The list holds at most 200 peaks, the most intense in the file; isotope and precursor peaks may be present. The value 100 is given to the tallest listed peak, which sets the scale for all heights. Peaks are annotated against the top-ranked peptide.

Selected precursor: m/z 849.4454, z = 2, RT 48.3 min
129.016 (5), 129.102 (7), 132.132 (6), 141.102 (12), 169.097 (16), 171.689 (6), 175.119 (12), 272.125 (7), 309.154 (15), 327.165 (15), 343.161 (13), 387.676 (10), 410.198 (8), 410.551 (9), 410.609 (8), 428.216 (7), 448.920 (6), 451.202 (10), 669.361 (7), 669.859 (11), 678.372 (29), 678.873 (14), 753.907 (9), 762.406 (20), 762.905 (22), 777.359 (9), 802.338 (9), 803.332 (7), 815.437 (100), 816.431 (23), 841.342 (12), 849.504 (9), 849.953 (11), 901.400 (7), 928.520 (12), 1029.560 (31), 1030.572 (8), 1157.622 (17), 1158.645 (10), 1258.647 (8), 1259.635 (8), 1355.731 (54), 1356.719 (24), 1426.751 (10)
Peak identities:
175.12	y1
815.44	y7
928.52	y8
1029.56	y9
1157.62	y10
1355.73	y12
678.37	y12++
1426.75	y13
762.41	y14++
272.13	b3
343.16	b4
669.36	y12-H2O++
669.86	y12-NH3++
753.91	y14-NH3++
141.10	internal PA-CO
169.10	internal PA
309.15	internal PTQ-H2O
327.17	internal PTQ
428.22	internal PTQT
678.87	y12++ 13C
762.91	y14++ 13C
1030.57	y9 13C
Top hit: SSPAPTQTLPNSITQR (confidence 0.99)
PTMs: none | Mass error: +1.1 ppm | Intensity explained: 68% | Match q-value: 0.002 | Termini: one end was not made by the enzyme | Order taken from the database: P5-T6, P10-Q15

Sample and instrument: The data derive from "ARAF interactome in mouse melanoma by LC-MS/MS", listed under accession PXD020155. The sample comes from Mus musculus. Experimental condition: strain: NRAS-mutated mouse melanoma cells; material: cultured melanoma cells; medium: HAM F-12 with 10% fetal bovine serum; extract: anti-ARAF immunoprecipitation, on-bead tryptic digest. The protease here was trypsin. Which instrument and fragmentation? Q Exactive HF-X and HCD.